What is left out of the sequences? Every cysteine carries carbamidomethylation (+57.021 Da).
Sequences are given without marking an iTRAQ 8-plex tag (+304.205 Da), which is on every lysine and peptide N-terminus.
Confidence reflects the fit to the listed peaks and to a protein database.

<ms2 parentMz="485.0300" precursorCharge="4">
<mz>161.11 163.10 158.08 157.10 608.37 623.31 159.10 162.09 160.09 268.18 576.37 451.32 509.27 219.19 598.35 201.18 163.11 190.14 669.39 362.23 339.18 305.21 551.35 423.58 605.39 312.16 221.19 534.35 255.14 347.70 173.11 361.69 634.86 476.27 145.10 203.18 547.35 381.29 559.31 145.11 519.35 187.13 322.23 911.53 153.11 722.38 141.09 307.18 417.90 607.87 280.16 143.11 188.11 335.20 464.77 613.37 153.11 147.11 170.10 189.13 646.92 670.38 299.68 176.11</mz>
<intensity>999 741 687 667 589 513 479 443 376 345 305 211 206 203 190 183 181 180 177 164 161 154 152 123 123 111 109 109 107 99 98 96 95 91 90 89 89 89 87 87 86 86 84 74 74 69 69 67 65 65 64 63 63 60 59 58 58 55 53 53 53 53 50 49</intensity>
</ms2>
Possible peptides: {"GM(ox)NVNKAM(ox)K": 0.99}
Modified residues: oxidation on M2 and oxidation on M8
Elemental formula: C61[13C]21H145N22[15N]3O23S2
Calculated monoisotopic mass: 1936.1002 Da
Backbone bonds with an ion: 8 of 8
Precursor neutral mass: 1936.091 Da
Residues whose order the peaks leave open: none
Ions assigned: y1 = 451.32; y2 = 598.35; y2++ = 299.68; y3 = 669.39; y3++ = 335.20; y4++ = 551.35; y5++ = 608.37; b1 = 362.23; b2 = 509.27; b3 = 623.31; b4 = 722.38; b6++ = 634.86; b7++ = 670.38; y2-CH4SO = 534.35; y3-CH4SO = 605.39; y4-CH4SO++ = 519.35; y5-CH4SO++ = 576.37; b3-CH4SO = 559.31; cleaved tag = 305.21

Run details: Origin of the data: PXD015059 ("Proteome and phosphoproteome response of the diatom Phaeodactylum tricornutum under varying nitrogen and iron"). Source species: Phaeodactylum tricornutum. Recorded for this sample: material: cells; fraction: fraction 1. Which instrument? LTQ Orbitrap Velos.